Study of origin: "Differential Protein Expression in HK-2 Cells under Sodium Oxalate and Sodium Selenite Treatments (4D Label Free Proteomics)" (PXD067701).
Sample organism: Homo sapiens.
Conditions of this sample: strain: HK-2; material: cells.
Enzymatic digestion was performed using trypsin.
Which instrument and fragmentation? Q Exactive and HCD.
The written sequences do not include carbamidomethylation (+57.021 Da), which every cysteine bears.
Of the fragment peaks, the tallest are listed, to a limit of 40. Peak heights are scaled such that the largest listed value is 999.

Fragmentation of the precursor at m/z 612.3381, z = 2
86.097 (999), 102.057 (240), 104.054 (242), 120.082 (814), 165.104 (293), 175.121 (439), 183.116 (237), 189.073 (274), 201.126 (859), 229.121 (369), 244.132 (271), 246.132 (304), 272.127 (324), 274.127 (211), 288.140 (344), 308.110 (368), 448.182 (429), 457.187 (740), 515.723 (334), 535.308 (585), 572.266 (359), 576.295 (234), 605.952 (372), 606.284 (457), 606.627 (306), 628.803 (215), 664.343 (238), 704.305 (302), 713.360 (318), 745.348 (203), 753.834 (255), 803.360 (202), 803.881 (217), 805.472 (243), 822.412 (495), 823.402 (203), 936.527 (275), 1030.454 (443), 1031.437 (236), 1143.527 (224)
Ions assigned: none
Sequence: none found